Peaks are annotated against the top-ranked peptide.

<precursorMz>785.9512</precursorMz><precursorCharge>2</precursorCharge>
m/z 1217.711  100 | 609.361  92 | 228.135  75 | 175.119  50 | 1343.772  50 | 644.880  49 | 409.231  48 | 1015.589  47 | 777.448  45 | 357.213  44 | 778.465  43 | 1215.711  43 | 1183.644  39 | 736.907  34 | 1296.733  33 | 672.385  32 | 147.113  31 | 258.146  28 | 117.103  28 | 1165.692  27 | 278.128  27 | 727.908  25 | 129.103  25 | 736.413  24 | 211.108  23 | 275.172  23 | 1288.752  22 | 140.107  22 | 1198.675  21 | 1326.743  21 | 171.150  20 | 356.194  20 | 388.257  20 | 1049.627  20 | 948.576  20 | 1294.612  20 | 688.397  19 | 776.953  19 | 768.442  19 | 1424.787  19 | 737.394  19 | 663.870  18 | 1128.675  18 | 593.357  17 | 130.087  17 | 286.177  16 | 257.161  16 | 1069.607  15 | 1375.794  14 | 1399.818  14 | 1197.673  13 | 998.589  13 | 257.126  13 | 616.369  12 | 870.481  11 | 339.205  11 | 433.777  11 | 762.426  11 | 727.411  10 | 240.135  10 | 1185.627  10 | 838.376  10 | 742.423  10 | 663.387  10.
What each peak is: y1-H2O (129.103); y1-NH3 (130.087); y1 (147.113); b2-NH3 (211.108); b2 (228.135); int. QQ (257.126); y2-H2O (257.161); y2-NH3 (258.146); y2 (275.172); b3 (356.194); y3 (388.257); y11-H2O(2+) (663.387); y11-NH3(2+) (663.870); y11(2+) (672.385); y12-H2O(2+) (727.411); y12-NH3(2+) (727.908); y12(2+) (736.413); precursor-H2O(2+) (776.953); b8 (870.481); y8 (1015.589); y9 (1128.675); b10 (1183.644); y10-NH3 (1198.675); y10 (1215.711); b11 (1296.733); y11-NH3 (1326.743); y11 (1343.772); b12 (1424.787)
Potential peptides: {"VQQSLGTRK(+56.03)ELQK": 0.90}
Mods: propionylation on K9 | Chemical formula: C67H119N21O22 | Theoretical neutral mass: 1569.8839 Da | Precursor mass error: +2.5 ppm | Explained intensity: 43% | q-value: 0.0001 | Source protein: eIF5-mimic protein 1 (BZW2, Q9Y6E2) | Protein positions: 248-260 | Protein's organism: Homo sapiens | Observed mass: 1569.888 Da

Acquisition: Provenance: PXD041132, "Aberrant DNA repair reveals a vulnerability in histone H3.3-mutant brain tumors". The sample derives from Homo sapiens. Sample details: strain: U2OS; material: cells (histone gel bands from total extract). Digestion: trypsin. Instrument and fragmentation method: Q Exactive HF, HCD.